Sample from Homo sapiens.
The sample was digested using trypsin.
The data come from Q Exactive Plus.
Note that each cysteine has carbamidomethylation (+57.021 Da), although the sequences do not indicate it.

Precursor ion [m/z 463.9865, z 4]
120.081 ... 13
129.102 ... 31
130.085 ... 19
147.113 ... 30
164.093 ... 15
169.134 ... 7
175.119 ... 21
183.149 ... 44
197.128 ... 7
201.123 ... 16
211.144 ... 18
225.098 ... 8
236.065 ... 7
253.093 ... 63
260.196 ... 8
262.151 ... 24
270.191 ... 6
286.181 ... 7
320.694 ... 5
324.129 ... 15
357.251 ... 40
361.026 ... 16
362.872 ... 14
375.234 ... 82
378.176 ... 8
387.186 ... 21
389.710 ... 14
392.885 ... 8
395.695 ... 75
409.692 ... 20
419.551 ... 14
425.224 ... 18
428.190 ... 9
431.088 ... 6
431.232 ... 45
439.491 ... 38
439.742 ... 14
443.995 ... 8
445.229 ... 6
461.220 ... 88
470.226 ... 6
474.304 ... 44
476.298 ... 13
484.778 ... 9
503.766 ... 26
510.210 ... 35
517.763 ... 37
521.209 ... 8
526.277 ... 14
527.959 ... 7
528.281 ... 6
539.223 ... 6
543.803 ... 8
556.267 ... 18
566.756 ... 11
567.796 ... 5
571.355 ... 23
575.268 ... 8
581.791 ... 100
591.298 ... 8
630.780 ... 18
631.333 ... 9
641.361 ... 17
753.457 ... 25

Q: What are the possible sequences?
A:
1. RIS[+79.9663]GCLHDIQVHPIK (confidence 99%)

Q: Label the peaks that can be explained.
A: [(147.113, "y1+"), (260.196, "y2+"), (357.251, "y3+"), (543.803, "y9++"), (362.872, "y9+++"), (270.191, "b2+"), (510.210, "b8++"), (566.756, "b9++"), (378.176, "b9+++"), (630.780, "b10++"), (129.102, "y1-H2O+"), (130.085, "y1-NH3+"), (476.298, "y4-H2O+"), (556.267, "b5-H3PO4+"), (461.220, "b8-H3PO4++"), (517.763, "b9-H3PO4++"), (581.791, "b10-H3PO4++"), (631.333, "b11-H3PO4++"), (439.491, "prec-H3PO4++++"), (439.742, "prec-H3PO4++++ isotope")]

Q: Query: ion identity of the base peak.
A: The peak at m/z 581.791 is assigned to b10-H3PO4++, which represents the first 10 residues (RISGCLHDIQ), charge 2+ after loss of phosphoric acid.

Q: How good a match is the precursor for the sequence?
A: The calculated m/z is 463.9867, so the error is -0.5 ppm.

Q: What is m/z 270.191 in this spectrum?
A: The ion at m/z 270.191 is b2+, corresponding to the first 2 residues (RI), charge 1+.

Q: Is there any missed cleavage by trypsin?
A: Missed after R1; count 1.